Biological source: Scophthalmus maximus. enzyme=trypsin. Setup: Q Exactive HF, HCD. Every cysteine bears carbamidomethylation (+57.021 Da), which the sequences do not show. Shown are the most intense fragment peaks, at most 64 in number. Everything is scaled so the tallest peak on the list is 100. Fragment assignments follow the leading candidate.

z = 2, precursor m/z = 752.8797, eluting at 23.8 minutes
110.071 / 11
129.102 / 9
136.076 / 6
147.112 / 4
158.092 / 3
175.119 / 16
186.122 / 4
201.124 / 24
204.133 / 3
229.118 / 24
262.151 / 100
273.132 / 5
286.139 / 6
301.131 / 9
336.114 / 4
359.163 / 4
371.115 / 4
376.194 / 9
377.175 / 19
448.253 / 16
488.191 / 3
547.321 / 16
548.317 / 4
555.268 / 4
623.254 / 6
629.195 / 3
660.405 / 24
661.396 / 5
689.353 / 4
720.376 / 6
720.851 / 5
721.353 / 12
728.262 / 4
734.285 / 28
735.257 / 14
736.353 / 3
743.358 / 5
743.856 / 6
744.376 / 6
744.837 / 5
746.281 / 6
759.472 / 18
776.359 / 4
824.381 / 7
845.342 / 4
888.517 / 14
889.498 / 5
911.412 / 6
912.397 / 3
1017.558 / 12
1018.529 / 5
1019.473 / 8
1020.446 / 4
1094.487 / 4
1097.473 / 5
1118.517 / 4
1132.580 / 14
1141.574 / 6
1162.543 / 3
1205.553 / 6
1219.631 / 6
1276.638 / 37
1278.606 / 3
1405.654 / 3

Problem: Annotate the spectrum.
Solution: y1-NH3 = 158.09; y1 = 175.12; a2 = 201.12; b2 = 229.12; b3 = 286.14; y4 = 448.25; b5 = 488.19; y5 = 547.32; y6 = 660.41; precursor-NH3++ = 744.38; b7 = 746.28; y7 = 759.47; b8 = 845.34; y8 = 888.52; y9 = 1017.56; y10 = 1132.58; y11 = 1219.63; y12 = 1276.64

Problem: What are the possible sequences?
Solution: VEGSDEEVIVATTR
Assignment confidence: 0.99
Close rivals: none close

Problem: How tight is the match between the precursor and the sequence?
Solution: Against the calculated m/z of 752.8781, the error is +2.1 ppm.

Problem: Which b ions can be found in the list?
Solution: b2, b3, b5, b7 and b8.